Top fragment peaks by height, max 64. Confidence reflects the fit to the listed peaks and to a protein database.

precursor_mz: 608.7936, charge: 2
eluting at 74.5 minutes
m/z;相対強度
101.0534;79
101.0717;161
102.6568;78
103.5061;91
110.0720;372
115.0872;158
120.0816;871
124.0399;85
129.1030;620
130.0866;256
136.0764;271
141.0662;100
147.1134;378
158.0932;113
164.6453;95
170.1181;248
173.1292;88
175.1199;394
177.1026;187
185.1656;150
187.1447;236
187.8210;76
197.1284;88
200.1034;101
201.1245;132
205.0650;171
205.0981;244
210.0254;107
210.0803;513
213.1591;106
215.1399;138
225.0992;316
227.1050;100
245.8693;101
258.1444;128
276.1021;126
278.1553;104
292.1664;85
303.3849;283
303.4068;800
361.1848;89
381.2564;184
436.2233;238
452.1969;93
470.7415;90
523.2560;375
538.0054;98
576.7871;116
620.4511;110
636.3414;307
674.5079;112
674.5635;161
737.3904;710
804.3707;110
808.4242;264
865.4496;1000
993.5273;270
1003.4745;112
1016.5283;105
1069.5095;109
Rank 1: FGM[+15.9949]GATLSGTMK - 0.99
Modified residues: oxidation on M3; Chemical formula: C51H85N13O17S2; Theoretical neutral mass: 1215.5628 Da; Error: +8.1 ppm; Explained intensity: 44%; Bonds covered: 10 of 11; Residues the ladder does not order: G9-T10
Matched peaks:
  120.08 imm(F)
  129.10 y1-H2O
  130.09 y1-NH3
  147.11 y1
  177.10 a2
  205.10 b2
  258.14 internal LSG
  276.10 internal M[+15.9949]GA
  278.16 y2
  436.22 y4
  523.26 y5
  636.34 y6
  737.39 y7
  808.42 y8
  865.45 y9
  1069.51 y11

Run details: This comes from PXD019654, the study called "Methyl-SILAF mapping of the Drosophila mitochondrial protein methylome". The sample under study is from Drosophila melanogaster. The enzyme used for digestion was trypsin. The fragments were produced by HCD.